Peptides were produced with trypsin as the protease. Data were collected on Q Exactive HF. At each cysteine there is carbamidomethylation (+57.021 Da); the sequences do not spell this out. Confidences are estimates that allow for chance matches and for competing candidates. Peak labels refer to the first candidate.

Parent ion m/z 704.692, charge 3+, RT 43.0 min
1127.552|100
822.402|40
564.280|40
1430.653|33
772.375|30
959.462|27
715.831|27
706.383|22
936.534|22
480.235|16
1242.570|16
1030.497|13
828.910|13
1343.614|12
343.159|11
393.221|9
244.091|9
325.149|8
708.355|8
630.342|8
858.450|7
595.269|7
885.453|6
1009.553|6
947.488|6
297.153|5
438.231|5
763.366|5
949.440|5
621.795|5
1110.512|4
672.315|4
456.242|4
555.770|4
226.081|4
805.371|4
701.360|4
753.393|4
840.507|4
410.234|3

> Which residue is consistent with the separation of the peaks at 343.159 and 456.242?
The residue mass of leucine or isoleucine (L/I) is 113.084, which matches the gap of 113.083.

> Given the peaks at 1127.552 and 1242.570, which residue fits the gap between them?
The separation is 115.018, consistent with aspartate (D) at residue mass 115.027.

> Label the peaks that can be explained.
1127.552	y10
822.402	y7
564.280	y10(2+)
1430.653	y13
772.375	y14(2+)
959.462	y8
715.831	y13(2+)
480.235	y8(2+)
1242.570	y11
1030.497	y9
828.910	y15(2+)
1343.614	y12
343.159	b3
393.221	y3
244.091	b2
325.149	b3-H2O
708.355	y6
885.453	y16(2+)
438.231	b4-H2O
763.366	y14-H2O(2+)
621.795	y11(2+)
1110.512	y10-NH3
672.315	y12(2+)
456.242	b4
555.770	y10-NH3(2+)
226.081	b2-H2O
805.371	y7-NH3

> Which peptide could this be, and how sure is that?
ENVLIISTDPAHNLSDAFR
Estimated confidence: near certain, 99%

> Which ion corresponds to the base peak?
Peak at m/z 1127.552, assigned y10: the last 10 residues (PAHNLSDAFR), charge 1+.

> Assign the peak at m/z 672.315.
Peak m/z 672.315 -> y12(2+): the last 12 residues (TDPAHNLSDAFR), charge 2+.

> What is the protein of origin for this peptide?
ArsA/GET3 Anion-transporting ATPase-like domain-containing protein (PPAR00522_LOCUS7764, A0A7S0UTW4, Polytomella parva), residues 47 to 65.

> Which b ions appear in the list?
b2, b3 and b4.